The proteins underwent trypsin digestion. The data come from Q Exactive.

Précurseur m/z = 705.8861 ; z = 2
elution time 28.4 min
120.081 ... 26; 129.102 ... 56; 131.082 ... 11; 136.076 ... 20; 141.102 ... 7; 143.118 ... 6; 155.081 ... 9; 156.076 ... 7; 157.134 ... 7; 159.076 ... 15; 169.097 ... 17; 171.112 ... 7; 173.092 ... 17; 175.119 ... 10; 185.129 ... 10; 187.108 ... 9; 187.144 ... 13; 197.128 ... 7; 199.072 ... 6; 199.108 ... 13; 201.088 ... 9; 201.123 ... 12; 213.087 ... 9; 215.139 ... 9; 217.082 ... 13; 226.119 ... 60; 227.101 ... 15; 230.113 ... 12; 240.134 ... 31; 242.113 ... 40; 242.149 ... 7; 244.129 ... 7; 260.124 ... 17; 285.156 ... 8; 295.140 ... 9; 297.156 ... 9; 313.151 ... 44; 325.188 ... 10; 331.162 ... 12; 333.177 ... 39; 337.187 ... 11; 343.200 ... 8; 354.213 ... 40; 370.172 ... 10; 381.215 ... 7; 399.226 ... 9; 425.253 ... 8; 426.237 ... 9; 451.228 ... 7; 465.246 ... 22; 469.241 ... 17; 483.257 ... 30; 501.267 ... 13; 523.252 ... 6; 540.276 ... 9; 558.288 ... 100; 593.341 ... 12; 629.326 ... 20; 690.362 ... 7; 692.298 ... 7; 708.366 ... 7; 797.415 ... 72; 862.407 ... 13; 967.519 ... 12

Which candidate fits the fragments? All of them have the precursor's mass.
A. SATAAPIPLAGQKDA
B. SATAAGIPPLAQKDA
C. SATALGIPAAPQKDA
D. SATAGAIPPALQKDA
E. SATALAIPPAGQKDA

Candidate C.

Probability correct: 99%
Identified fragments: y3 at 333.177 | y5 at 558.288 | y6 at 629.326 | y8 at 797.415 | y10 at 967.519 | b2 at 159.076 | b3 at 260.124 | b4 at 331.162 | b6 at 501.267 | y5-H2O at 540.276 | b3-H2O at 242.113 | b4-H2O at 313.151 | b5-H2O at 426.237 | b6-H2O at 483.257 | a2 at 131.082 | internal PA-CO at 141.102 | internal LG-CO at 143.118 | internal AT-H2O at 155.081 | internal AL-CO at 157.134 | internal PA at 169.097 | internal LG at 171.112 | internal AT at 173.092 | internal AL at 185.129 | internal PQ at 226.119 | internal PAA at 240.134 | internal ALG at 242.149 | internal KD at 244.129 | internal APQ at 297.156 | internal PAAP at 337.187 | internal TALG at 343.200 | internal PQK at 354.213 | internal APQK at 425.253 | internal PAAPQ at 465.246 | internal PQKD at 469.241 | internal PAAPQK at 593.341